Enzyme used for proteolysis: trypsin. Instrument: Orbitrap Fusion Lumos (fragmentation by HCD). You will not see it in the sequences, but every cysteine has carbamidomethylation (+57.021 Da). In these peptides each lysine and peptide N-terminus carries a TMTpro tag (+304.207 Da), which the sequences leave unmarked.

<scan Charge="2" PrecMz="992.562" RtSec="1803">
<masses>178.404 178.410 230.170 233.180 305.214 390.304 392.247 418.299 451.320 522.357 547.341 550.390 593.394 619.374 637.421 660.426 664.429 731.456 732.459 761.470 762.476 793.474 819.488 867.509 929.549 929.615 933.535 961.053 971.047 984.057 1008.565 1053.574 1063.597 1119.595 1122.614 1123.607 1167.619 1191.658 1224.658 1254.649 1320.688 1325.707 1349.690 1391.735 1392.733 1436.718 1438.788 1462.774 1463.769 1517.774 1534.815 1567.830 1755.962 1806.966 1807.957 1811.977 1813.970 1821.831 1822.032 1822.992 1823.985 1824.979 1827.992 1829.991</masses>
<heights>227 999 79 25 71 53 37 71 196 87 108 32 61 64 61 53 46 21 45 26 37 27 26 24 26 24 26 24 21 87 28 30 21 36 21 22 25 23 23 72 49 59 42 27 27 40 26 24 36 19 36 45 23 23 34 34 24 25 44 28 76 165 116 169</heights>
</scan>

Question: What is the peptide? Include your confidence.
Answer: IEITTNSQEAAAK
Match confidence: firm, 99%

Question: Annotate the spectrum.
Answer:
305.214	tag ion
390.304	a1
418.299	b1
451.320	y1
522.357	y2
547.341	b2
593.394	y3
660.426	b3
664.429	y4
761.470	b4
793.474	y5
984.057	p-NH3^2
1008.565	y7
1063.597	b7
1122.614	y8
1191.658	b8
1320.688	b9
1391.735	b10
1392.733	b10 isotope
1462.774	b11
1463.769	b11 isotope

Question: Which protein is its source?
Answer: Major vault protein (MVP, Q14764), residues 662 to 674.

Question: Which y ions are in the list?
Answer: y1, y2, y3, y4, y5, y7 and y8.